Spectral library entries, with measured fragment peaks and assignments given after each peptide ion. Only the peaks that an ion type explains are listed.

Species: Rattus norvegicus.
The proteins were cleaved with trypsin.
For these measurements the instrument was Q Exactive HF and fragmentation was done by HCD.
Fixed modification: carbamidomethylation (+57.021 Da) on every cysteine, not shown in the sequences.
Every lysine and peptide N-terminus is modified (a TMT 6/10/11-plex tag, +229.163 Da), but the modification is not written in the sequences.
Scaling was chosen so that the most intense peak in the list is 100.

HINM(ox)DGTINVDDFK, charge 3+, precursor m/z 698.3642
(110.072 25) = immonium H
(230.170 48) = tag ion
(297.681 12) = b3++
(367.229 18) = b1+
(376.276 70) = y1+
(428.712 22) = b5++
(457.225 22) = b6++
(480.313 20) = b2+
(498.743 78) = b7-H2O++
(507.748 25) = b7++
(523.345 69) = y2+
(594.352 14) = b3+
(638.373 45) = y3+
(692.363 12) = prec-H2O+++
(692.688 16) = prec-NH3+++
(753.400 100) = y4+
(852.467 27) = y5+
(949.476 13) = y6-NH3+
(966.511 44) = y6+
(996.473 17) = b7-H2O+
(1014.490 20) = b7+
Chance of being right: 0.99

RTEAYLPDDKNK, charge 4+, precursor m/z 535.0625
(136.076 23) = immonium Y
(230.170 55) = tag ion
(308.683 22) = b3++
(376.275 22) = y1+
(424.292 34) = y3++
(425.736 34) = b5++
(481.808 38) = y4++
(482.275 34) = b6++
(539.320 14) = y5++
(587.846 100) = y6++
(645.831 14) = b9++
(670.370 20) = b4-NH3+
(850.464 15) = b5+
Chance of being right: 0.99

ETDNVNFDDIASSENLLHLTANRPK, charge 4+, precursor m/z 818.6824
(120.081 60) = immonium F
(230.171 61) = tag ion
(376.276 51) = y1+
(378.129 26) = internal FDD
(492.173 22) = internal NFDD
(575.286 23) = b3+
(583.356 34) = y8++
(639.899 27) = y9++
(689.331 67) = b4+
(753.464 25) = y11++
(788.399 78) = b5+
(861.498 42) = y13++
(902.443 69) = b6+
(905.015 91) = y14++
(940.534 100) = y15++
(1279.557 50) = b9+
Chance of being right: 0.99